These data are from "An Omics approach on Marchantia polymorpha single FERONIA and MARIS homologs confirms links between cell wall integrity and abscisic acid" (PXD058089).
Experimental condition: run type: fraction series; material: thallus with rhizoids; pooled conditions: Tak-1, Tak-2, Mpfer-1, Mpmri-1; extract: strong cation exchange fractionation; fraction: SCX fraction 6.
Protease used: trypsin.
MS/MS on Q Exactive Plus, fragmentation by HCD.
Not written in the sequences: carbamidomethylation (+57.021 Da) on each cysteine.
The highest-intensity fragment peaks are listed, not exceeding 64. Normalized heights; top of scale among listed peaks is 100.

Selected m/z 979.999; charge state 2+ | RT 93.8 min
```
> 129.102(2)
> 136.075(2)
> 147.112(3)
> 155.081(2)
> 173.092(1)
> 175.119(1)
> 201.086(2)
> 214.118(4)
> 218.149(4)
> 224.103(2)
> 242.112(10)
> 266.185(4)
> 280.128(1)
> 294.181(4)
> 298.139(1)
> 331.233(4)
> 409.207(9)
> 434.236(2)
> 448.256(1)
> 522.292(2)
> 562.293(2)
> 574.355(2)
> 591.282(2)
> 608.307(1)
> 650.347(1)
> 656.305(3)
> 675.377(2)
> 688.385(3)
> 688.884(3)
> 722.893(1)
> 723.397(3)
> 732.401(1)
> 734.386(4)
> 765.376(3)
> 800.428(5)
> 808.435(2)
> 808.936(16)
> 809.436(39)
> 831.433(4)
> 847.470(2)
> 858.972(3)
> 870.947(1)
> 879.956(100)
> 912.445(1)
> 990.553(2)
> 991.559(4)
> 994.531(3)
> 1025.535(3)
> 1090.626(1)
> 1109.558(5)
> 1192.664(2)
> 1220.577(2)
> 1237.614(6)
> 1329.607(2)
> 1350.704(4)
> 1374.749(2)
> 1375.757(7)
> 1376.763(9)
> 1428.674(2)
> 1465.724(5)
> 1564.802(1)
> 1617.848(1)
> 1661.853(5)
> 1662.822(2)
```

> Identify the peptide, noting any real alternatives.
* EAPPVDLQDFICSGVLAK, probability 99%

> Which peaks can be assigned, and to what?
y1	147.11
y2	218.15
y3	331.23
y6	574.36
y7	734.39
y8	847.47
y9	994.53
y10	1109.56
y11	1237.61
y12	1350.70
y13	1465.72
y14	1564.80
y15	1661.85
y15(2+)	831.43
y16(2+)	879.96
b2	201.09
b3	298.14
y1-H2O	129.10
y16-H2O(2+)	870.95
b3-H2O	280.13
b6-H2O	591.28
a2	173.09
internal-PPV	294.18
internal-PPVD	409.21
internal-PPVDL	522.29
internal-PPVDLQ	650.35

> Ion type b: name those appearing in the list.
b2 and b3.

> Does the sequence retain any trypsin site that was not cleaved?
No missed cleavages.

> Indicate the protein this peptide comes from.
Phosphoribulokinase/uridine kinase domain-containing protein (Mp_5g22480, A0AAF6BL48), residues 82 to 99 (shared; other genes: 1).